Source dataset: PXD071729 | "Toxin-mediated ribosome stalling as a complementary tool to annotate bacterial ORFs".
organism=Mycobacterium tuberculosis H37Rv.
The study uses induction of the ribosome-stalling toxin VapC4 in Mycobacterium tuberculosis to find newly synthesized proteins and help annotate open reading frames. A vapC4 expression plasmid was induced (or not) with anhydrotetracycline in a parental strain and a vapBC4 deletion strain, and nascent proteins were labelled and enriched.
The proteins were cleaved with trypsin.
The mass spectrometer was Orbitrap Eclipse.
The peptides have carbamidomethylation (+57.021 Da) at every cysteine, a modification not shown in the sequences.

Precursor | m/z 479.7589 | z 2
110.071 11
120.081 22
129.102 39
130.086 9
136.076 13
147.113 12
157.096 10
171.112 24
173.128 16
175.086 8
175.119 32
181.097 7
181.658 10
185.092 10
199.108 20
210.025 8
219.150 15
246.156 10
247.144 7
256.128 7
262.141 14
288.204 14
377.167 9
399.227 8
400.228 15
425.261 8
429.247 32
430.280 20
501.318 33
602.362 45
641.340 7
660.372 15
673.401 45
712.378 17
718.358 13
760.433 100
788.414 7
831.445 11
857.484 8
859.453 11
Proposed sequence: VFATDHLR [very strong]
Modifications: none
Precursor error: +0.0 ppm
Backbone bonds with an ion: 6 of 7
Organism: Mycobacterium tuberculosis
Observed mass: 957.503 Da
What each peak is:
175.119  y1
120.081  F immonium
712.378  y6
219.150  a2
288.204  y2
859.453  y7
110.071  H immonium
425.261  y3
641.340  y5
247.144  b2
Probable second peptide in the scan: TPSATAALAR (2+, m/z 479.77): b2 199.108, y2 246.156, y4 430.280, y5 501.318, y6 602.362, y7 673.401, y8 760.433, y9 857.484